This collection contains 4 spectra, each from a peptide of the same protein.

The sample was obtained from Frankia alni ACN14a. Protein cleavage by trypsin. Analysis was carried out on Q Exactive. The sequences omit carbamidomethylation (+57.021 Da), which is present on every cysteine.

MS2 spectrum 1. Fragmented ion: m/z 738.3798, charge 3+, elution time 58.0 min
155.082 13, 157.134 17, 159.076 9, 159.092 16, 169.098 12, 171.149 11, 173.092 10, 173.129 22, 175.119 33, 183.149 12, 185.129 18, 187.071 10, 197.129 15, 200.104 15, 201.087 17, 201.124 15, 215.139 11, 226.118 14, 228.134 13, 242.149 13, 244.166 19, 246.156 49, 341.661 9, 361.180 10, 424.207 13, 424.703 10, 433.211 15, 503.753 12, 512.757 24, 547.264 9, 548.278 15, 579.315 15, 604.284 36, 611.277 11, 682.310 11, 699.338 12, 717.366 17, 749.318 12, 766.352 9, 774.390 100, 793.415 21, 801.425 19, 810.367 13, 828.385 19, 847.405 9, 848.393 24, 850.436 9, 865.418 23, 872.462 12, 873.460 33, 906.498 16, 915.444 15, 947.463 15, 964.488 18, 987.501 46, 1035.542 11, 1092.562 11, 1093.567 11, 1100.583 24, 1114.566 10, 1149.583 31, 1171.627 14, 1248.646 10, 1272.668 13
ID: QAAEAGTAQLTALNVGLGWDAR
ID confidence: 99%
Peak annotations: internal-TA-H2O (155.082); internal-AL-CO (157.134); internal-GT (159.076); immonium W (159.092); internal-TA (173.092); y(1) (175.119); internal-AL (185.129); internal-DA (187.071); internal-LT-H2O (197.129); b(2) (200.104); internal-AE (201.087); internal-LT (215.139); internal-LN (228.134); internal-QL (242.149); y(2) (246.156); y(3) (361.180); y(4) (547.264); y(5) (604.284); b(7)-H2O (611.277); b(8)-H2O (682.310); y(6) (717.366); y(7) (774.390); b(9)-H2O (810.367); b(9) (828.385); y(8) (873.460); y(9) (987.501); y(10) (1100.583); y(11) (1171.627); y(12) (1272.668)
Probable second peptide in the scan: QEGNHTVVVVGGEIDVYTAPK (3+, m/z 738.05): y(2) (244.166); y(5) (579.315); b(7) (766.352); b(8) (865.418); y(8) (906.498); b(9) (964.488); y(9) (1035.542); y(10) (1092.562); y(11) (1149.583); y(12) (1248.646)

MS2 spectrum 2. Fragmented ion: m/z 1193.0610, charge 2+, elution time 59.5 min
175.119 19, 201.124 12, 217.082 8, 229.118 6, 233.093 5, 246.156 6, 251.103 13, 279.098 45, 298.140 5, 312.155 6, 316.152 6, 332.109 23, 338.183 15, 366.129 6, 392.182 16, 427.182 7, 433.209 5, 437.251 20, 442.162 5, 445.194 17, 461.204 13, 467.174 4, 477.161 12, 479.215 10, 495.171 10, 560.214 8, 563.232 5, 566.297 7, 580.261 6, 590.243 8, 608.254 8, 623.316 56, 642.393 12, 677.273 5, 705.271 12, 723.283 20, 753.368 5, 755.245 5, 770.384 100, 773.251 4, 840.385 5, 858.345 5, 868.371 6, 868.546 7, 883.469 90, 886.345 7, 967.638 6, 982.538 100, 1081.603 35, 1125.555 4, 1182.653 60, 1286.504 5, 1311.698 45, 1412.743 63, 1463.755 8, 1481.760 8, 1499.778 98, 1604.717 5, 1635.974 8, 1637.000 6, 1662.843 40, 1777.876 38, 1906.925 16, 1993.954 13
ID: YDLSEDYSTETVVIFGEVYR
ID confidence: 99%
Peak annotations: y(1) (175.119); internal-LS (201.124); internal-SE (217.082); internal-DL (229.118); a(2) (251.103); b(2) (279.098); internal-DLS-H2O (298.140); internal-DLS (316.152); internal-SED (332.109); y(2) (338.183); internal-DYS (366.129); b(3) (392.182); internal-FGEV (433.209); y(3) (437.251); internal-DLSE (445.194); b(4)-H2O (461.204); b(4) (479.215); internal-SEDY (495.171); y(4) (566.297); a(5) (580.261); b(5)-H2O (590.243); b(5) (608.254); y(5) (623.316); b(6)-H2O (705.271); b(6) (723.283); y(6) (770.384); y(7) (883.469); b(7) (886.345); y(8) (982.538); y(9) (1081.603); y(10) (1182.653); b(11)-H2O (1286.504); y(11) (1311.698); y(12) (1412.743); y(13)-H2O (1481.760); y(13) (1499.778); y(14) (1662.843); y(15) (1777.876); y(16) (1906.925); y(17) (1993.954)

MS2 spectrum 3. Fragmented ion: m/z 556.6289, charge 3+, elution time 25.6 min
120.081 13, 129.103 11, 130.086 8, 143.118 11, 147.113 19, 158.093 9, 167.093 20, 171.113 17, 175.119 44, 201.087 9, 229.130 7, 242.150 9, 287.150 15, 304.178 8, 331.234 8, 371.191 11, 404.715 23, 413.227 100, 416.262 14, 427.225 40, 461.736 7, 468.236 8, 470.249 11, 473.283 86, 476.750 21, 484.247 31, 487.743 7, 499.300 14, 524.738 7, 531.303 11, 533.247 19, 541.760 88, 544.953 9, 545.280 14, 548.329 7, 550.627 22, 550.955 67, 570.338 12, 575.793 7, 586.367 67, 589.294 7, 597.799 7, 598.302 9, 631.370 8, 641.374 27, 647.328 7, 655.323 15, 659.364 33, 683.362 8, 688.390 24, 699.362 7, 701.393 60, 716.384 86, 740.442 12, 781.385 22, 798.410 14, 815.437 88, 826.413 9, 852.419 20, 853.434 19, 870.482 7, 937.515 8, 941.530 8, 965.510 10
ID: FRAVGQGHNDLGGLAR
ID confidence: 99%
Peak annotations: immonium F (120.081); internal-AV-CO (143.118); y(1)-NH3 (158.093); internal-AV (171.113); y(1) (175.119); y(2)-NH3 (229.130); internal-GLA (242.150); b(2)-NH3 (287.150); b(2) (304.178); y(4) (416.262); b(8)^2 (427.225); y(9)-NH3^2 (468.236); y(5) (473.283); y(9)^2 (476.750); b(9)^2 (484.247); b(5) (531.303); b(10)-NH3^2 (533.247); b(10)^2 (541.760); precursor-H2O^3 (550.627); precursor-NH3^3 (550.955); y(6) (586.367); b(11)-H2O^2 (589.294); y(12)^2 (597.799); b(11)^2 (598.302); a(6) (631.370); b(13)^2 (655.323); b(6) (659.364); a(7) (688.390); b(7)-NH3 (699.362); y(7) (701.393); b(7) (716.384); y(8)-NH3 (798.410); y(8) (815.437)

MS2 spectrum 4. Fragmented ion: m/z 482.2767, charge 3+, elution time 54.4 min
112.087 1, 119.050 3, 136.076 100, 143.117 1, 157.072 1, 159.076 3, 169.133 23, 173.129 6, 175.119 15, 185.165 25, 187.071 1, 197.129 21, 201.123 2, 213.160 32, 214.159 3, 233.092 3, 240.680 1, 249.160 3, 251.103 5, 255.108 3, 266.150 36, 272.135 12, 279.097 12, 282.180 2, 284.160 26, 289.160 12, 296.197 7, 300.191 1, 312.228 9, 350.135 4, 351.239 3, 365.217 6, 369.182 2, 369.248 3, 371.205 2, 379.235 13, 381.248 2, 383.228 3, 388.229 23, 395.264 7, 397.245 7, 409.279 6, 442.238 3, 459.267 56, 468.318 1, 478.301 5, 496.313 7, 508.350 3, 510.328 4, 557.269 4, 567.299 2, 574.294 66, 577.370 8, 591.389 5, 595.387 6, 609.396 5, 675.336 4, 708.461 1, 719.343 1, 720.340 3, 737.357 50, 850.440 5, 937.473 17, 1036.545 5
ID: IVVPVSIYDAVNR
ID confidence: 99%
Peak annotations: immonium R-NH3 (112.087); immonium Y (136.076); internal-DA-CO (159.076); internal-VP-CO (169.133); internal-SI-CO (173.129); y(1) (175.119); a(2) (185.165); internal-DA (187.071); internal-VP (197.129); internal-SI (201.123); b(2) (213.160); internal-YD-CO (251.103); internal-PVS-H2O (266.150); y(2)-NH3 (272.135); internal-YD (279.097); internal-VSI-H2O (282.180); internal-PVS (284.160); y(2) (289.160); internal-VVP (296.197); internal-VSI (300.191); b(3) (312.228); internal-YDA (350.135); y(6)^2 (369.182); y(3)-NH3 (371.205); internal-VPVS (383.228); y(3) (388.229); internal-VVPV (395.264); internal-PVSI (397.245); b(4) (409.279); y(4)-NH3 (442.238); y(4) (459.267); b(5) (508.350); y(5)-NH3 (557.269); y(10)^2 (567.299); y(5) (574.294); b(6)-H2O (577.370); b(6) (595.387); internal-PVSIYD (675.336); b(7) (708.461); y(6)-H2O (719.343); y(6) (737.357); y(7) (850.440); y(8) (937.473); y(9) (1036.545)

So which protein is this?
Tellurium resistance protein (FRAAL0606, Q0RT23).

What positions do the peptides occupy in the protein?
QAAEAGTAQLTALNVGLGWDAR (16-37), IVVPVSIYDAVNR (110-122), YDLSEDYSTETVVIFGEVYR (147-166), FRAVGQGHNDLGGLAR (173-188).

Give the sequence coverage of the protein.
Coverage 37% (71/194 residues).